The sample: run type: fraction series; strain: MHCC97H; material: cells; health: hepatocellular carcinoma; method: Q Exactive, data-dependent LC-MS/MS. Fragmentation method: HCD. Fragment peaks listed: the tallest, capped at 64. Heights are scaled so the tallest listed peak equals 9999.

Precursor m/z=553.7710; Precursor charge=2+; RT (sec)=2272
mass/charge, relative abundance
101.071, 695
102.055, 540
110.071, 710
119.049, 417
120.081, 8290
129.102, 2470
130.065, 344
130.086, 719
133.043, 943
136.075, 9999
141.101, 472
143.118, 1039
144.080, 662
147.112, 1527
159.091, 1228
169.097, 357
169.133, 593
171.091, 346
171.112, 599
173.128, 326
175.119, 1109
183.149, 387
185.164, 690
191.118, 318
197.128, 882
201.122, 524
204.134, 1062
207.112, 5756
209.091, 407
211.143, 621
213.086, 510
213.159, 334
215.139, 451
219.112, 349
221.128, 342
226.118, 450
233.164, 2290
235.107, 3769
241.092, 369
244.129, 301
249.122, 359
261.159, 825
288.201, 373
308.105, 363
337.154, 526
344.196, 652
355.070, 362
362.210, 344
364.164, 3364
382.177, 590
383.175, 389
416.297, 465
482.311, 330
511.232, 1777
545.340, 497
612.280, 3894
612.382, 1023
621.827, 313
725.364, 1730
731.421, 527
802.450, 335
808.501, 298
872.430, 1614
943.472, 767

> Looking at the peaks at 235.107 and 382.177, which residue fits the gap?
The gap comes to 147.070. The residue that fits is phenylalanine (F), residue mass 147.068.

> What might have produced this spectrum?
YAFITFC(cam)GK
Confidence: near certain, 99%

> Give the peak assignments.
120.081 immonium F, 129.102 y1-H2O, 130.086 y1-NH3, 133.043 immonium C(cam), 136.075 immonium Y, 147.112 y1, 191.118 int AF-CO, 197.128 int IT-H2O, 204.134 y2, 207.112 a2, 215.139 int IT, 219.112 int AF, 221.128 int TF-CO, 233.164 int FI-CO, 235.107 b2, 249.122 int TF, 261.159 int FI, 308.105 int FC(cam), 344.196 int FIT-H2O, 362.210 int FIT, 364.164 y3, 382.177 b3, 511.232 y4, 612.280 y5, 725.364 y6, 872.430 y7, 943.472 y8